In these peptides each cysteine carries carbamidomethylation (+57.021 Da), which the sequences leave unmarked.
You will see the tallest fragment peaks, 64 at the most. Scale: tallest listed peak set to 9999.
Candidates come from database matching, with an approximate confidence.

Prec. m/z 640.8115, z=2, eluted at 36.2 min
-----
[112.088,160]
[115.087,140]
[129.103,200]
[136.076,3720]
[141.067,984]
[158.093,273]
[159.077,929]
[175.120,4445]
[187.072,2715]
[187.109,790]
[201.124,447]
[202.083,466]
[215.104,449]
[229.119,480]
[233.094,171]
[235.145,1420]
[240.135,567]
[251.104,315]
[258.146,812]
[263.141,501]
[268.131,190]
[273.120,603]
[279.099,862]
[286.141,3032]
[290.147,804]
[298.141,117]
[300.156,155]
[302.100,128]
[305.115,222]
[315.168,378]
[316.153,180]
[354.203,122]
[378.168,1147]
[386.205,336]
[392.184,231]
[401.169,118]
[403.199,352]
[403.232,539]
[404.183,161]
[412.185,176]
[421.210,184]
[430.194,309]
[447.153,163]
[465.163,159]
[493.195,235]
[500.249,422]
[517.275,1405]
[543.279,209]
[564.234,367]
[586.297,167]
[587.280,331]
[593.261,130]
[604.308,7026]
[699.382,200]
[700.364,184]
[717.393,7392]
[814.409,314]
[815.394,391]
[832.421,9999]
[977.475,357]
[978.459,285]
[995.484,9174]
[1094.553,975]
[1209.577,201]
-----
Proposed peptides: {"ADVYDISNIDR": "almost certain"}
Formula: C54H85N15O21 | Precursor mass error: +3.1 ppm | Share of listed intensity explained: 94% | Measured neutral mass: 1279.608 Da | Stretches of unproven order: none
Assignments: 112.088 -> imm(R-NH3) | 136.076 -> imm(Y) | 158.093 -> y1-NH3+ | 159.077 -> a2+ | 175.120 -> y1+ | 187.072 -> b2+ | 187.109 -> int DV-CO | 201.124 -> int IS | 202.083 -> int SN | 215.104 -> int DV | 229.119 -> int DI | 235.145 -> int VY-CO | 251.104 -> int YD-CO | 258.146 -> a3+ | 263.141 -> int VY | 268.131 -> b3-H2O+ | 273.120 -> y2-NH3+ | 279.099 -> int YD | 286.141 -> b3+ | 290.147 -> y2+ | 298.141 -> int DIS-H2O | 315.168 -> int ISN | 316.153 -> int DIS | 378.168 -> int DVY | 386.205 -> y3-NH3+ | 392.184 -> int YDI | 403.232 -> y3+ | 430.194 -> int DISN | 493.195 -> int DVYD | 500.249 -> y4-NH3+ | 517.275 -> y4+ | 564.234 -> b5+ | 586.297 -> y5-H2O+ | 587.280 -> y5-NH3+ | 604.308 -> y5+ | 699.382 -> y6-H2O+ | 700.364 -> y6-NH3+ | 717.393 -> y6+ | 814.409 -> y7-H2O+ | 815.394 -> y7-NH3+ | 832.421 -> y7+ | 977.475 -> y8-H2O+ | 978.459 -> y8-NH3+ | 995.484 -> y8+ | 1094.553 -> y9+ | 1209.577 -> y10+

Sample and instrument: Origin (species): Homo sapiens. Tandem mass spectra were obtained by HCD.